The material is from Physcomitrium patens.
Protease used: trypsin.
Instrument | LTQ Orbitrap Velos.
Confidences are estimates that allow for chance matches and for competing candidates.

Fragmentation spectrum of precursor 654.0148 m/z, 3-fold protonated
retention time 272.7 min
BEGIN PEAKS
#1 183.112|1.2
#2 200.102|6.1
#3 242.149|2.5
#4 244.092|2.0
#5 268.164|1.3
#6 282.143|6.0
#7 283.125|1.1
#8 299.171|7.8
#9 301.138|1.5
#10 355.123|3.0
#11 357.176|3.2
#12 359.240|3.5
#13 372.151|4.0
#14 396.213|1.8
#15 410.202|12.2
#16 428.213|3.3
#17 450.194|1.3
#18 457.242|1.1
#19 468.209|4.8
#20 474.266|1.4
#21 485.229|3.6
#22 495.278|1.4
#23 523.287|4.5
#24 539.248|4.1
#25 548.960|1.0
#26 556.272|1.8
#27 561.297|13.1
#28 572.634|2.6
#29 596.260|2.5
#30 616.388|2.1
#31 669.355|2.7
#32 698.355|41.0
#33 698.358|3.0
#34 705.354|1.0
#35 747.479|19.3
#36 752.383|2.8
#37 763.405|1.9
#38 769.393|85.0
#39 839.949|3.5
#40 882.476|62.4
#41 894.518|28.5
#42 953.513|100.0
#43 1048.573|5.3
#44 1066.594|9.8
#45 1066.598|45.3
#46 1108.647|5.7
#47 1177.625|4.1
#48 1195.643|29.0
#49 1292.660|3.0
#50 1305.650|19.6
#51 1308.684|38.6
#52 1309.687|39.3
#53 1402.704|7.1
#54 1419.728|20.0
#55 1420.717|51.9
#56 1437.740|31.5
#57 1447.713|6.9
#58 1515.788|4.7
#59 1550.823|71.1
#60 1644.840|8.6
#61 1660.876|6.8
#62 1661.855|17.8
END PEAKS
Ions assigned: {"183.112": "a2", "200.102": "int AQ", "242.149": "int QL", "244.092": "int NE", "282.143": "b3", "299.171": "int VAQ", "357.176": "int NEL", "359.240": "y3", "372.151": "int QNE", "410.202": "b4", "428.213": "int NELA", "457.242": "y4-NH3", "474.266": "y4", "523.287": "b5", "561.297": "y5", "698.358": "y6", "769.393": "y7", "839.949": "y15++", "882.476": "y8", "953.513": "y9", "1066.598": "y10", "1177.625": "y11-H2O", "1195.643": "y11", "1292.660": "y12-NH3", "1309.687": "y12", "1419.728": "y13-H2O", "1420.717": "y13-NH3", "1437.740": "y13", "1550.823": "y14", "1660.876": "y15-H2O", "1661.855": "y15-NH3"}
Peptide: (-17.03)-QVAQLQNELAIAHSDLAR
Est. probability: 99%
Elemental formula: C84H138N26O28
Calculated mass: 1959.0174 Da
Precursor error: +2.6 ppm
Share of listed intensity explained: 73%
Backbone bonds with an ion: 13 of 17
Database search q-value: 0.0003
Precursor neutral mass: 1959.023 Da
Residues whose order the peaks leave open: Q1-A3, L16-R18